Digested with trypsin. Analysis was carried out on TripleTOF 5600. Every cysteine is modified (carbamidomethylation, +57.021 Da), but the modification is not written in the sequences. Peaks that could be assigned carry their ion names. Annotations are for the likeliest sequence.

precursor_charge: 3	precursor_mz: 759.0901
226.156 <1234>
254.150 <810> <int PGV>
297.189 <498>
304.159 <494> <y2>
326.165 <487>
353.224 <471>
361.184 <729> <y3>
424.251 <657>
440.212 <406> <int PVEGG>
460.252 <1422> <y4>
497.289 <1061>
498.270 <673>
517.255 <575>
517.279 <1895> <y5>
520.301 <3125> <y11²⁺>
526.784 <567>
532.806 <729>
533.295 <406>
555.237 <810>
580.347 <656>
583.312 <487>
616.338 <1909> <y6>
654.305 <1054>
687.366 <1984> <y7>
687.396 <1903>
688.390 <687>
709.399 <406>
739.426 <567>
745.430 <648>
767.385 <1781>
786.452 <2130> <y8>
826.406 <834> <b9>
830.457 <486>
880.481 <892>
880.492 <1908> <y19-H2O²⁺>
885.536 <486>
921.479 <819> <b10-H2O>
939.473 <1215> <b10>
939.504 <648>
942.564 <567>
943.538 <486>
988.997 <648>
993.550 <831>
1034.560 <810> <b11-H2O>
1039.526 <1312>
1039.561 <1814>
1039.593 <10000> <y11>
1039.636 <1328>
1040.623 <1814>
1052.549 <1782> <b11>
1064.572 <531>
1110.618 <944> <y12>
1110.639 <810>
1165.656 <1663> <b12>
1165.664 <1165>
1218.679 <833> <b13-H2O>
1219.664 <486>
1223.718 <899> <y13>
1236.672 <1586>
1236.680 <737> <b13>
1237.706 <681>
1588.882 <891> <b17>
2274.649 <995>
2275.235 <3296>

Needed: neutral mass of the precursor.
In daltons, 2274.248, from (m/z − 1.00728) × 3.

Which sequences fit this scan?
  TAPVEGGDVLLLAPGVVAVGVGER | 0.99

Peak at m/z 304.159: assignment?
The ion observed at m/z 304.159 is y2. It represents the last 2 residues (ER), charge 1+.

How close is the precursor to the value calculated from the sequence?
The error is -4.3 ppm relative to the theoretical m/z of 759.0934.